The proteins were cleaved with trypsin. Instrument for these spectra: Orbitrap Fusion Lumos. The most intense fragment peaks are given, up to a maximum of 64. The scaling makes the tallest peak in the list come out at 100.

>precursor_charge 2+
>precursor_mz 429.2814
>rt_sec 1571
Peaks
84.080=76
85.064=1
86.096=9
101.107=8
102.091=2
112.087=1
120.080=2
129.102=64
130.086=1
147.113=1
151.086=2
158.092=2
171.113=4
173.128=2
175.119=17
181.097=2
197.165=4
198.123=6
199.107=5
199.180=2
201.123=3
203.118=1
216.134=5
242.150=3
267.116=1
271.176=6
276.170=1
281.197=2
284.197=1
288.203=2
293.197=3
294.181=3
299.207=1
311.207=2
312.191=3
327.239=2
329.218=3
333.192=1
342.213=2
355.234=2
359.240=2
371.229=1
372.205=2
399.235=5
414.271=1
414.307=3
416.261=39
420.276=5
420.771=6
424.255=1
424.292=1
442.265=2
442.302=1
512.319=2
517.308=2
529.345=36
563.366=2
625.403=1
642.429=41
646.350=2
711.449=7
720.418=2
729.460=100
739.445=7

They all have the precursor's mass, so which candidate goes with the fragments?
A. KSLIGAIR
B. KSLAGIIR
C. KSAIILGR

A, which is KSLIGAIR. Matched b and y fragment ions: 10 for A, 7 for B and 4 for C.

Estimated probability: 0.99
Marked peaks: 84.080 K-NH3 immonium, 86.096 L/I immonium, 101.107 a1+, 112.087 R-NH3 immonium, 158.092 y1-NH3+, 171.113 int(IG), 173.128 int(SL-CO), 175.119 y1+, 198.123 b2-H2O+, 199.107 b2-NH3+, 201.123 int(SL), 216.134 b2+, 242.150 int(IGA), 271.176 y2-NH3+, 284.197 int(LIG), 288.203 y2+, 311.207 b3-H2O+, 312.191 b3-NH3+, 329.218 b3+, 342.213 y3-NH3+, 355.234 int(LIGA), 359.240 y3+, 371.229 int(SLIG), 399.235 y4-NH3+, 414.307 a4+, 416.261 y4+, 420.276 precursor-H2O++, 420.771 precursor-NH3++, 424.292 b4-H2O+, 442.302 b4+, 512.319 y5-NH3+, 529.345 y5+, 625.403 y6-NH3+, 642.429 y6+, 711.449 y7-H2O+, 729.460 y7+